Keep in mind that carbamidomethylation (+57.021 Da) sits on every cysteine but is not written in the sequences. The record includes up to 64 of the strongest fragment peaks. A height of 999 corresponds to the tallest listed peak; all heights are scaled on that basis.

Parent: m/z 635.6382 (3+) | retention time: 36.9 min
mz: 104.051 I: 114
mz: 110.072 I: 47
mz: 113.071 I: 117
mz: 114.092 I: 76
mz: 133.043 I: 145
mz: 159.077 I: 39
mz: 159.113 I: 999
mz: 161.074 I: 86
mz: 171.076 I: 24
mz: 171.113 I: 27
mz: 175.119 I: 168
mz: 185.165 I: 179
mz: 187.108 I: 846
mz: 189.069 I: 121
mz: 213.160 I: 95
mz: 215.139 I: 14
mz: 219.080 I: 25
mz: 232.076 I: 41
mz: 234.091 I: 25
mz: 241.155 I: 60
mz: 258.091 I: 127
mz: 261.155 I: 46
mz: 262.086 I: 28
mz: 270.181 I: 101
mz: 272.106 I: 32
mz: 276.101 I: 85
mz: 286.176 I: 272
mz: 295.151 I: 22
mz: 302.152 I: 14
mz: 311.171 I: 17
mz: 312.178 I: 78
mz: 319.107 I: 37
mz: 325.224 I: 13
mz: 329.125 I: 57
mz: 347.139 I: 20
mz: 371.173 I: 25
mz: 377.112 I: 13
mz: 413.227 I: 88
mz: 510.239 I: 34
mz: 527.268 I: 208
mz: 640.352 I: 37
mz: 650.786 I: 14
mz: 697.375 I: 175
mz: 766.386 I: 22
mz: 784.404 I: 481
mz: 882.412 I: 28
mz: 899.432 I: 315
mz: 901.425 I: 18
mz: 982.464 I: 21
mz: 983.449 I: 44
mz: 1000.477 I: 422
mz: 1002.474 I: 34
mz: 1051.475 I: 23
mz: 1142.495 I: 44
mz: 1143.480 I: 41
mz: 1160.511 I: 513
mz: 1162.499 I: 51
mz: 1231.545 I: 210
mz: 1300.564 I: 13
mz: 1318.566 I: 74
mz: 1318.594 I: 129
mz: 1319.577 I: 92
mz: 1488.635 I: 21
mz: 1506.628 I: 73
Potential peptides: {"SVVLGMSACTDSGINTHR": "99%"}
Formula: C76H129N25O28S2 | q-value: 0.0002 | Protein: Uridine phosphorylase (deoD, S6A9A9) | Location: 102-119 | Precursor neutral mass: 1903.893 Da
Fragment assignments:
mz: 104.051 I: 114 assignment: imm M
mz: 110.072 I: 47 assignment: imm H
mz: 113.071 I: 117 assignment: unknown
mz: 114.092 I: 76 assignment: unknown
mz: 133.043 I: 145 assignment: imm C(cam)
mz: 159.077 I: 39 assignment: int. SA
mz: 159.113 I: 999 assignment: a2
mz: 161.074 I: 86 assignment: int. GM-CO
mz: 171.076 I: 24 assignment: unknown
mz: 171.113 I: 27 assignment: int. LG
mz: 175.119 I: 168 assignment: y1
mz: 185.165 I: 179 assignment: int. VL-CO
mz: 187.108 I: 846 assignment: b2
mz: 189.069 I: 121 assignment: int. GM
mz: 213.160 I: 95 assignment: int. VL
mz: 215.139 I: 14 assignment: unknown
mz: 219.080 I: 25 assignment: int. MS
mz: 232.076 I: 41 assignment: int. AC
mz: 234.091 I: 25 assignment: int. CT-CO
mz: 241.155 I: 60 assignment: unknown
mz: 258.091 I: 127 assignment: int. GMS-H2O
mz: 261.155 I: 46 assignment: unknown
mz: 262.086 I: 28 assignment: int. CT
mz: 270.181 I: 101 assignment: int. VLG
mz: 272.106 I: 32 assignment: unknown
mz: 276.101 I: 85 assignment: int. GMS
mz: 286.176 I: 272 assignment: b3
mz: 295.151 I: 22 assignment: y2-NH3
mz: 302.152 I: 14 assignment: int. LGM
mz: 311.171 I: 17 assignment: unknown
mz: 312.178 I: 78 assignment: y2
mz: 319.107 I: 37 assignment: int. SAC
mz: 325.224 I: 13 assignment: unknown
mz: 329.125 I: 57 assignment: unknown
mz: 347.139 I: 20 assignment: int. GMSA
mz: 371.173 I: 25 assignment: unknown
mz: 377.112 I: 13 assignment: int. CTD
mz: 413.227 I: 88 assignment: y3
mz: 510.239 I: 34 assignment: y4-NH3
mz: 527.268 I: 208 assignment: y4
mz: 640.352 I: 37 assignment: y5
mz: 650.786 I: 14 assignment: y12-H2O^2
mz: 697.375 I: 175 assignment: y6
mz: 766.386 I: 22 assignment: y7-H2O
mz: 784.404 I: 481 assignment: y7
mz: 882.412 I: 28 assignment: y8-NH3
mz: 899.432 I: 315 assignment: y8
mz: 901.425 I: 18 assignment: unknown
mz: 982.464 I: 21 assignment: y9-H2O
mz: 983.449 I: 44 assignment: y9-NH3
mz: 1000.477 I: 422 assignment: y9
mz: 1002.474 I: 34 assignment: unknown
mz: 1051.475 I: 23 assignment: unknown
mz: 1142.495 I: 44 assignment: y10-H2O
mz: 1143.480 I: 41 assignment: y10-NH3
mz: 1160.511 I: 513 assignment: y10
mz: 1162.499 I: 51 assignment: unknown
mz: 1231.545 I: 210 assignment: y11
mz: 1300.564 I: 13 assignment: y12-H2O
mz: 1318.566 I: 74 assignment: unknown
mz: 1318.594 I: 129 assignment: y12
mz: 1319.577 I: 92 assignment: unknown
mz: 1488.635 I: 21 assignment: y14-H2O
mz: 1506.628 I: 73 assignment: y14

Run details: Sample details: organism: Treponema pedis; material: cell pellet. The digest was prepared with trypsin. MS used: Q Exactive.